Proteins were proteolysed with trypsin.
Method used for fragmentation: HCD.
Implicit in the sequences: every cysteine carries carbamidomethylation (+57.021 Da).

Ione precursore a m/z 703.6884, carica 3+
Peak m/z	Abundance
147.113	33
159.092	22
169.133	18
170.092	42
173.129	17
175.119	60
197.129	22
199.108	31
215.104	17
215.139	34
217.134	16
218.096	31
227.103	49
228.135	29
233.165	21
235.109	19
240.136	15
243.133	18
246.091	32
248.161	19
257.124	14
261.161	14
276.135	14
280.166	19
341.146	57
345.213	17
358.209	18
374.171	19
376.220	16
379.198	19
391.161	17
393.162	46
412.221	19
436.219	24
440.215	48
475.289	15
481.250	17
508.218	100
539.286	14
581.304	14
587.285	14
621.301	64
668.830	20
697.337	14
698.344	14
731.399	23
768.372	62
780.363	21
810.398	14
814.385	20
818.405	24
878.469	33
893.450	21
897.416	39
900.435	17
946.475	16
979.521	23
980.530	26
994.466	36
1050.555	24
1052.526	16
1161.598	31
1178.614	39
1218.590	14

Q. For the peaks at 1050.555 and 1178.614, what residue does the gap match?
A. The step is 128.059; glutamine (Q) has residue mass 128.059 and matches it.

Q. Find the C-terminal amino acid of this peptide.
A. Lysine, i.e. K.

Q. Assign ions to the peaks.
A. 147.11 is y1, 218.10 is a2, 246.09 is b2, 248.16 is y2, 341.15 is internal PEN, 358.21 is y3-H2O, 374.17 is internal FPE, 376.22 is y3, 393.16 is b3, 440.22 is internal PENV, 475.29 is y4, 481.25 is y8-H2O^2, 539.29 is internal PENVV, 581.30 is y10-NH3^2, 731.40 is y6, 878.47 is y7, 979.52 is y8, 980.53 is y8 isotope, 1050.56 is y9, 1161.60 is y10-NH3, 1178.61 is y10

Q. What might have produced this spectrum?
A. NMFPENVVQATFQQVQTK, 0.99

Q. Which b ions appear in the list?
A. b2 and b3.

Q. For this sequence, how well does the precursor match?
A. The calculated value is m/z 703.6860, and the resulting error is +3.5 ppm.